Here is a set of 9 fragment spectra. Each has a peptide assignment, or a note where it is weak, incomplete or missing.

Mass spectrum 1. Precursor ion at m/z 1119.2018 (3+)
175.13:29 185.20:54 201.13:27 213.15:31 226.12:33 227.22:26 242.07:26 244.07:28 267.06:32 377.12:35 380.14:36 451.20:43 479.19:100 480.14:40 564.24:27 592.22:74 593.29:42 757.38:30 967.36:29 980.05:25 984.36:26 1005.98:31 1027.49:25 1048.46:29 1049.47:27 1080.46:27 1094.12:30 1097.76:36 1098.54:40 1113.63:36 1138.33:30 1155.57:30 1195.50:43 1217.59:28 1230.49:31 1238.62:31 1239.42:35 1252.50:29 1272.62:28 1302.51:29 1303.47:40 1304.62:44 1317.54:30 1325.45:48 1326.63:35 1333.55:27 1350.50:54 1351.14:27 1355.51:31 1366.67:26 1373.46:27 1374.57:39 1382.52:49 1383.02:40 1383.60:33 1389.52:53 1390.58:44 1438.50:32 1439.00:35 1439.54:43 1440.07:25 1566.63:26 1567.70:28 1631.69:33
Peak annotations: 175.13 -> y1, 377.12 -> y3, 1155.57 -> y9, 1302.51 -> y10, 1389.52 -> y11, 1138.33 -> y19^2+, 1252.50 -> y21^2+, 1317.54 -> y22^2+, 1382.52 -> y23^2+, 1439.54 -> y24^2+, 1048.46 -> y26^3+, 213.15 -> b2, 479.19 -> b4, 592.22 -> b5, 967.36 -> b8, 1080.46 -> b9, 1195.50 -> b10, 984.36 -> b17^2+, 1027.49 -> b18^2+, 1230.49 -> b21^2+, 1303.47 -> b22^2+, 1351.14 -> b23-H2O^2+, 185.20 -> a2, 564.24 -> a5, 480.14 -> b4 M+1, 1390.58 -> y11 M+1
Peptide call: VIEHIMEDLDTN[Deamidated]ADKQLSFEEFIM[Oxidation]LMAR [medium] or VIEHIMEDLDTNADKQ[Deamidated]LSFEEFIMLM[Oxidation]AR [very low] or VIEHIMEDLDTN[Deamidated]ADKQLSFEEFIMLM[Oxidation]AR [very low]
Protein: Protein S100-A9 (S100A9, P06702); Neutral mass: 3354.584 Da

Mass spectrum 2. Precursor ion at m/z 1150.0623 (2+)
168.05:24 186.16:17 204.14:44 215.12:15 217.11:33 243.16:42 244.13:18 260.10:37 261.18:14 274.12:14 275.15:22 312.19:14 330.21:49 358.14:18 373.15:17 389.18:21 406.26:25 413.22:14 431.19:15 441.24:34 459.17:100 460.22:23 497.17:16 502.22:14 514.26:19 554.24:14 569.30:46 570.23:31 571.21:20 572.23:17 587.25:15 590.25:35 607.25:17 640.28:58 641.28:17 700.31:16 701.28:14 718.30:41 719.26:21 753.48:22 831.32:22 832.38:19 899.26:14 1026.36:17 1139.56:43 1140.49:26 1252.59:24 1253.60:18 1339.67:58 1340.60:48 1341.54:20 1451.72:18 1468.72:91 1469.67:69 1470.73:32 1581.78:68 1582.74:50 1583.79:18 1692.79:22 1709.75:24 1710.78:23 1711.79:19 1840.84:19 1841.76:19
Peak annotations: 275.15 -> y2, 406.26 -> y3, 569.30 -> y4, 640.28 -> y5, 753.48 -> y6, 1139.56 -> y9, 1252.59 -> y10, 1339.67 -> y11, 1468.72 -> y12, 1581.78 -> y13, 1709.75 -> y14, 1840.84 -> y15, 217.11 -> b2, 330.21 -> b3, 459.17 -> b4, 590.25 -> b5, 718.30 -> b6, 831.32 -> b7, 389.18 -> y3-NH3, 1451.72 -> y12-NH3, 1692.79 -> y14-NH3, 312.19 -> b3-H2O, 441.24 -> b4-H2O, 700.31 -> b6-H2O, 431.19 -> a4, 460.22 -> b4 M+1, 641.28 -> y5 M+1, 719.26 -> b6 M+1, 1140.49 -> y9 M+1, 1253.60 -> y10 M+1, 1340.60 -> y11 M+1, 1469.67 -> y12 M+1, 1582.74 -> y13 M+1, 1710.78 -> y14 M+1, 1841.76 -> y15 M+1
Peptide call: TDLEMQIESLNEE[Methyl]LAYMKK [medium] or TDLEMQIESLNE[Methyl]ELAYMKK [very low]
Neutral mass: 2298.110 Da

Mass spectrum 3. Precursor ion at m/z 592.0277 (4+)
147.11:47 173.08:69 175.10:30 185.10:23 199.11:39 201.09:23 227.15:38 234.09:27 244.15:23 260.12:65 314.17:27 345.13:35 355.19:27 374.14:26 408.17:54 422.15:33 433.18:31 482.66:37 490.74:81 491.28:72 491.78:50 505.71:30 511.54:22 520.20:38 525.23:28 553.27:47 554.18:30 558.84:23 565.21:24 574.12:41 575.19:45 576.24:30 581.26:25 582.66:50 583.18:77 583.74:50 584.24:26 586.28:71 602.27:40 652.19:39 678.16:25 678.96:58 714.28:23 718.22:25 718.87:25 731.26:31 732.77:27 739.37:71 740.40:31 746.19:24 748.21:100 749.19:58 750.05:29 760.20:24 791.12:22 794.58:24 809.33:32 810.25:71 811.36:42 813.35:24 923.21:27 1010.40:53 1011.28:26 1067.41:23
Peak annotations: 147.11 -> y1, 234.09 -> y2, 433.18 -> y4, 748.21 -> y7, 1010.40 -> y9, 505.71 -> y9^2+, 422.15 -> b4, 553.27 -> b5, 652.19 -> b6, 355.19 -> b7^2+, 678.16 -> b13^2+, 760.20 -> b14^2+, 809.33 -> b15^2+, 525.23 -> a5, 749.19 -> y7 M+1, 1011.28 -> y9 M+1
Peptide call: HQGVMVGMGQKDSYVGDE[Methyl]AQSK [fairly high]
Elemental formula: C98H157N29O35S2; Error: -0.9 ppm; Bonds covered: 10 of 21; Neutral mass: 2364.082 Da

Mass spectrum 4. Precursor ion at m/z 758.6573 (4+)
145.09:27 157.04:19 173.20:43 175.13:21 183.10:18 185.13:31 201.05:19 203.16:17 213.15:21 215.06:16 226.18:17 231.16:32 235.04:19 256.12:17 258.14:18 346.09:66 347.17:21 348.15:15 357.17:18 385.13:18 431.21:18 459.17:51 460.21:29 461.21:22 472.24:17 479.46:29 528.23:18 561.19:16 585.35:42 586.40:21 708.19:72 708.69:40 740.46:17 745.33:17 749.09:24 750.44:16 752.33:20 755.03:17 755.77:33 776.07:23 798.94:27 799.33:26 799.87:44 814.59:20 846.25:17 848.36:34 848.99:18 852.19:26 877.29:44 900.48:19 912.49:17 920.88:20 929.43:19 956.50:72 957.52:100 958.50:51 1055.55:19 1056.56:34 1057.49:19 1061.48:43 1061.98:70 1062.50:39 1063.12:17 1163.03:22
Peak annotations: 175.13 -> y1, 431.21 -> y3, 528.23 -> y4, 585.35 -> y5, 814.59 -> y7, 929.43 -> y8, 740.46 -> y14^2+, 900.48 -> y16^2+, 956.50 -> y17^2+, 1061.98 -> y19^2+, 1163.03 -> y21^2+, 799.33 -> y22^3+, 848.36 -> y23^3+, 877.29 -> y24^3+, 173.20 -> b2, 912.49 -> y8-NH3, 256.12 -> b3-H2O, 385.13 -> b4-H2O, 472.24 -> b5-H2O, 145.09 -> a2 or y2^2+, 708.19 -> b7 or y19^3+, 586.40 -> y5 M+1
Peptide call: TATESFASDPILYRPVAVALDTKGPE[Methyl]IR [fairly high]
Elemental formula: C136H219N35O43; Error: -0.8 ppm; Bonds covered: 15 of 27; Protein: Pyruvate kinase PKM (PKM, P14618); Neutral mass: 3030.600 Da

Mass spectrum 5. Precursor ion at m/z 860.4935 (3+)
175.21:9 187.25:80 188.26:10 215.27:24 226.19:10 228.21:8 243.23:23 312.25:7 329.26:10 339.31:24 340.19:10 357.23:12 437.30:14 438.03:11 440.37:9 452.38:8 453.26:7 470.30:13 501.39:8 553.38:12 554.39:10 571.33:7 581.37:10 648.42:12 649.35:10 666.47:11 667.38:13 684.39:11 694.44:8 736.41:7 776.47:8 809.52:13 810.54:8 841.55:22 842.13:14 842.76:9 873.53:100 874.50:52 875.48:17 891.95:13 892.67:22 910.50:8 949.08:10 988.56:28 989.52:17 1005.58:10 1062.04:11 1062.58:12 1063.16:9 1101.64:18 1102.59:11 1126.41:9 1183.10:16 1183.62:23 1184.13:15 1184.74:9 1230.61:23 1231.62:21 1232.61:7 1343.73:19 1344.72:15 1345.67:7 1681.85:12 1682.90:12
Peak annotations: no assignments
Peptide call: unassigned
Neutral mass: 2578.459 Da

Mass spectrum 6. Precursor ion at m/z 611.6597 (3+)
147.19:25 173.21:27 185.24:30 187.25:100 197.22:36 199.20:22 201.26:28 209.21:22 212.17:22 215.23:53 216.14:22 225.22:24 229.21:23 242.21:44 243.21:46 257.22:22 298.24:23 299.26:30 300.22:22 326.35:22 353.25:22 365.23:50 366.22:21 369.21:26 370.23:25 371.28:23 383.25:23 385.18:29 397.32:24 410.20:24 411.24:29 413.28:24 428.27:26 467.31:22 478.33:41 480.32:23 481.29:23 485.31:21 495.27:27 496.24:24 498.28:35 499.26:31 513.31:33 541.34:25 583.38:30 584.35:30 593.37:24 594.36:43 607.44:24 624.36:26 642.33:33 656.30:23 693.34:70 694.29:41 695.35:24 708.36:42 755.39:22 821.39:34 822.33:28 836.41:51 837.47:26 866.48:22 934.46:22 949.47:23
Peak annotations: 147.19 -> y1, 365.23 -> y3, 478.33 -> y4, 693.34 -> y6, 821.39 -> y7, 411.24 -> y7^2+, 934.46 -> y8, 866.48 -> y15^2+, 215.23 -> b2, 187.25 -> a2, 694.29 -> y6 M+1
Peptide call: TLQ[Deamidated]ALEIELQSQLAM[Oxidation]K [low] or TLQALEIELQSQ[Deamidated]LAM[Oxidation]K [very low] or TLQALEIELQ[Deamidated]SQLAM[Oxidation]K [very low]
Protein: Keratin, type I cytoskeletal 24 (KRT24, Q2M2I5); Neutral mass: 1831.957 Da

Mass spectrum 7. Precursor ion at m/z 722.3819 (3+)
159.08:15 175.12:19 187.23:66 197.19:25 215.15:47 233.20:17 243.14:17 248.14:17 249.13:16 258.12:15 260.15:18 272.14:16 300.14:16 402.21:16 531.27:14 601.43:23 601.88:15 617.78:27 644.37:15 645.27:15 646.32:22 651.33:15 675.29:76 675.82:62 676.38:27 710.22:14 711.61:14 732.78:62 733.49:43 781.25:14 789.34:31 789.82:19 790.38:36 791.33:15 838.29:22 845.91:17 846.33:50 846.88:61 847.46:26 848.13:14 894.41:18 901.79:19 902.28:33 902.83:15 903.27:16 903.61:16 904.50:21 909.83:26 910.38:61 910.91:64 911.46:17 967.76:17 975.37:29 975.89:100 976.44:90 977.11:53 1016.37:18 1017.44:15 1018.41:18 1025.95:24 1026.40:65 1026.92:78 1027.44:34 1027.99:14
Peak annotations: 175.12 -> y1, 402.21 -> y3, 531.27 -> y4, 644.37 -> y5, 894.41 -> y7, 617.78 -> y10^2+, 675.29 -> y11^2+, 732.78 -> y12^2+, 789.34 -> y13^2+, 846.88 -> y14^2+, 910.91 -> y15^2+, 975.89 -> y16^2+, 651.33 -> y16^3+, 1026.92 -> y17^2+, 215.15 -> b2, 197.19 -> b2-H2O, 187.23 -> a2
Peptide call: ITMQNLN[Deamidated]DRLASYLEKVR [fairly high] or ITMQN[Deamidated]LNDRLASYLEKVR [very low]
Elemental formula: C93H157N27O30S; Error: -3.3 ppm; Bonds covered: 13 of 17; Protein: Keratin, type I cytoskeletal 13 (KRT13, P13646); Neutral mass: 2164.124 Da

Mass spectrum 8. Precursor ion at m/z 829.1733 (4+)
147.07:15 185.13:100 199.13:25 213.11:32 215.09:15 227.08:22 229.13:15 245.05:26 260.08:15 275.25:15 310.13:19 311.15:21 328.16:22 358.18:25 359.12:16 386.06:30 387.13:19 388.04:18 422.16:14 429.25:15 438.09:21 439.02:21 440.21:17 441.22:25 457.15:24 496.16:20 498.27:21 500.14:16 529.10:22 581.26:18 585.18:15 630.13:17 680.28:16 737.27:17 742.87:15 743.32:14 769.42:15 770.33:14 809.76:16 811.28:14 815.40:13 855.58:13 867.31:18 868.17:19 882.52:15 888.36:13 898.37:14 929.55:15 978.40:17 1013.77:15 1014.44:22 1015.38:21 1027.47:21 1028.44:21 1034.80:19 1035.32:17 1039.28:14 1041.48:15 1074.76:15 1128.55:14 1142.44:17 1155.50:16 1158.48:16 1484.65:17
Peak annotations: no assignments
Peptide call: unassigned
Neutral mass: 3312.664 Da

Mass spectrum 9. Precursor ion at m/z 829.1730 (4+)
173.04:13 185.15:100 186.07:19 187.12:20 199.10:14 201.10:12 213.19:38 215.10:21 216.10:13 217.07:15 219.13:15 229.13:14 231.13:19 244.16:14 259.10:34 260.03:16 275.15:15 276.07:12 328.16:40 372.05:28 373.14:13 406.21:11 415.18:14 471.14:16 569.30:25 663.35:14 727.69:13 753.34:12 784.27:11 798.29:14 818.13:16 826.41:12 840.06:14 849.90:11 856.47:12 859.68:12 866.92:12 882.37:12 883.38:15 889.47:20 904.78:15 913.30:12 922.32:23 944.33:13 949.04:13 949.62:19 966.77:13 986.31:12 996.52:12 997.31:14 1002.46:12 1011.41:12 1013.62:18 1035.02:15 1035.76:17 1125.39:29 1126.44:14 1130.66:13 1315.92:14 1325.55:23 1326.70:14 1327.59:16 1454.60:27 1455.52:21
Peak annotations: 275.15 -> y2, 406.21 -> y3, 569.30 -> y4, 753.34 -> y6, 882.37 -> y7, 1011.41 -> y8, 1125.39 -> y9, 1325.55 -> y11, 213.19 -> b2, 328.16 -> b3, 471.14 -> b4, 798.29 -> b7, 1013.62 -> b9, 185.15 -> a2, 996.52 -> b9-NH3 or y25^3+, 1454.60 -> y12 or b25^2+, 1126.44 -> y9 M+1, 1326.70 -> y11 M+1
Peptide call: VLDE[Methyl]LTLSKTDLEM[Oxidation]QIESLNEELAYMKK [medium]
Neutral mass: 3312.663 Da

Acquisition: Sample origin: Homo sapiens. For digestion, trypsin was used. Fragment masses are of low resolution, good to about 0.5 m/z.